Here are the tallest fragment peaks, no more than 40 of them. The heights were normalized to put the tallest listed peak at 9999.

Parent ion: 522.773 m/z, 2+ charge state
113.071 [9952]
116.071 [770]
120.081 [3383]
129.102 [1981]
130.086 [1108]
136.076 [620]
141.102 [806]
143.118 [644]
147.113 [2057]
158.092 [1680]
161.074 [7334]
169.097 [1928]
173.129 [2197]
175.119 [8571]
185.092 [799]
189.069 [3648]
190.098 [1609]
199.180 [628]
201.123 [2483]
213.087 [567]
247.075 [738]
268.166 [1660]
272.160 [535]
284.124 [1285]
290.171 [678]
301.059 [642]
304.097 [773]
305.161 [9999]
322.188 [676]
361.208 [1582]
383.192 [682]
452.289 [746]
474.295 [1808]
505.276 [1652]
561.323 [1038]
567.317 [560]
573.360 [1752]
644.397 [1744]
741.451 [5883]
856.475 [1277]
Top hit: GMDPAVLAE(+14.02)K
Probability: 0.90
Other possibilities: none
Modifications: methylation on E9; Molecular formula: C45H77N11O15S; Cleavages seen: 8 of 9; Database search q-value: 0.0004; Taxon: Bacillus subtilis; Observed mass: 1043.531 Da; Order taken from the database: G1-M2
Labelled peaks: 147.113: y1, 290.171: y2, 361.208: y3, 474.295: y4, 573.360: y5, 644.397: y6, 741.451: y7, 856.475: y8, 189.069: b2, 304.097: b3, 129.102: y1-H2O, 130.086: y1-NH3, 272.160: y2-H2O, 161.074: a2, 268.166: PAV internal, 284.124: DPA internal, 383.192: DPAV internal, 452.289: PAVLA internal

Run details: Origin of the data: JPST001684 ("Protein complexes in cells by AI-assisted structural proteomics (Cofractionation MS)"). Sampled organism(s): Bacillus subtilis subsp. subtilis str. 168. Sample conditions: strain: 168. Digest: trypsin. MS used: Q Exactive.